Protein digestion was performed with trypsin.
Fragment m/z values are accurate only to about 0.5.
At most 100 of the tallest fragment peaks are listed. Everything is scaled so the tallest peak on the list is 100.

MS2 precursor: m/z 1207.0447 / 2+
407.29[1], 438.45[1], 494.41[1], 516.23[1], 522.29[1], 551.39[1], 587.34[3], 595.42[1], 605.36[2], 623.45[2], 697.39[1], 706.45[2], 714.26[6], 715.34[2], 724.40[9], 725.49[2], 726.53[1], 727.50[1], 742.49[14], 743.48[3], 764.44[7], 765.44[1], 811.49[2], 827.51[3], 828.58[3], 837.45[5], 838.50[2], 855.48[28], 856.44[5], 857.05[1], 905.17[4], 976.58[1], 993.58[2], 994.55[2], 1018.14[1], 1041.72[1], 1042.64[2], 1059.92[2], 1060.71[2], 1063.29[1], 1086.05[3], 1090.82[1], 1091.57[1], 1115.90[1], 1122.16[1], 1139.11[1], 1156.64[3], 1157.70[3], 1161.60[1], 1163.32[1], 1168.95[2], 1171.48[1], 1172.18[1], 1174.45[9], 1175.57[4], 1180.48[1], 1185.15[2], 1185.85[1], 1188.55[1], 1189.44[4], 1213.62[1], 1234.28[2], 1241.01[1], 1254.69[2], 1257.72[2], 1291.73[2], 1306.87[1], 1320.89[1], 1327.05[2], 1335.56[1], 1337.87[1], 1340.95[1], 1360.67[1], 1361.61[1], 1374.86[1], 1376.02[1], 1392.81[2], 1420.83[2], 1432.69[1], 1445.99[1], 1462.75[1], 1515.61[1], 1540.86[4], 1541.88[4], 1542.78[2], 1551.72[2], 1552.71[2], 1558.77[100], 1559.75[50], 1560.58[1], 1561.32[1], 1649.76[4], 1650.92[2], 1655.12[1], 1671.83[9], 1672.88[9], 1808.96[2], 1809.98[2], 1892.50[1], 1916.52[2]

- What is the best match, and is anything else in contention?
  TMTEAAHIPTFGYNDEIDMTR (prob. 0.99)

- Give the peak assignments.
  587.34 [b6-H2O+] | 605.36 [b6+] | 714.26 [a7+] | 724.40 [b7-H2O+] | 725.49 [b7-H2O+ isotope] | 742.49 [b7+] | 743.48 [b7+ isotope] | 764.44 [y6+] | 765.44 [y6+ isotope] | 827.51 [a8+] | 837.45 [b8-H2O+] | 838.50 [b8-H2O+ isotope] | 855.48 [b8+] | 856.44 [b8+ isotope] | 905.17 [y15++] | 1540.86 [y13-H2O+] | 1541.88 [y13-H2O+ isotope] | 1558.77 [y13+] | 1559.75 [y13+ isotope] | 1649.76 [b15+] | 1650.92 [b15+ isotope] | 1671.83 [y14+] | 1672.88 [y14+ isotope] | 1808.96 [y15+] | 1809.98 [y15+ isotope]

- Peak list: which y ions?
  y6, y13, y14 and y15.

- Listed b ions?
  b6, b7, b8 and b15.

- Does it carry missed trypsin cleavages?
  Zero missed sites.